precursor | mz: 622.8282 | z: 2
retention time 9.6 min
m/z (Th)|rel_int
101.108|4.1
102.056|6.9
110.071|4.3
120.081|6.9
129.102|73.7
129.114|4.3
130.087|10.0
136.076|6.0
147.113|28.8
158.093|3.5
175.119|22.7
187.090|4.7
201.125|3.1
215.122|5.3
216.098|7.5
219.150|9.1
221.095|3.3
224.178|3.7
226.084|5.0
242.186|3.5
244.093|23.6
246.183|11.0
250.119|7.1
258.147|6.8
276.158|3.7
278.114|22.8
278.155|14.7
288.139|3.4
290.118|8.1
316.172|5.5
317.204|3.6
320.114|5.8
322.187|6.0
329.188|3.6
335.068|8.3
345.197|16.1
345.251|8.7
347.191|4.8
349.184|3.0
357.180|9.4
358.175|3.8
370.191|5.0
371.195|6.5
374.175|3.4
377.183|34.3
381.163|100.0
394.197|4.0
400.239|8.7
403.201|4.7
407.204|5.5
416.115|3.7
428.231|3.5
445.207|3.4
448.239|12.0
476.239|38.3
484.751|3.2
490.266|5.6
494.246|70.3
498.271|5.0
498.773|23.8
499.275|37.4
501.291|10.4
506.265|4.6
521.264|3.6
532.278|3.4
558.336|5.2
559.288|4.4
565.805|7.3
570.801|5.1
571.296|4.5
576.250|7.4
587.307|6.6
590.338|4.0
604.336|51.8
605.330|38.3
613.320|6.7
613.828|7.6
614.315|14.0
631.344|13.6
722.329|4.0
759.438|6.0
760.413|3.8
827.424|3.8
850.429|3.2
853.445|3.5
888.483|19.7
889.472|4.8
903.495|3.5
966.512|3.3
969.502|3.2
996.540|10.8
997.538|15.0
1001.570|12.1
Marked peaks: 147.113 [y1], 276.158 [y2], 347.191 [y3], 532.278 [y5], 631.344 [y6], 316.172 [y6^2+], 759.438 [y7], 888.483 [y8], 1001.570 [y9], 501.291 [y9^2+], 565.805 [y10^2+], 244.093 [b2], 357.180 [b3], 614.315 [b5], 827.424 [b7], 969.502 [b9], 129.102 [y1-H2O], 130.087 [y1-NH3], 258.147 [y2-H2O], 613.320 [y6-H2O], 226.084 [b2-H2O], 216.098 [a2], 329.188 [a3], 613.828 [precursor-H2O^2+], 101.108 [immonium K], 102.056 [immonium E]
Candidate peptides:
1) NEIEKVNAAEK 0.65
2) NELEKVNAAEK 0.30

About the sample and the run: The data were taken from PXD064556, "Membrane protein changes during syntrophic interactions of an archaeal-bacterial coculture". The study's record names Nitratidesulfovibrio vulgaris str. Hildenborough and Methanococcus maripaludis S2. Experimental condition: treatment: monoculture; material: whole cells; medium: CCMA medium, anaerobic, 37 °C; time: stationary phase. The protein sample was treated with trypsin for digestion. Tandem mass spectra were obtained on Orbitrap Exploris 480 by means of HCD fragmentation.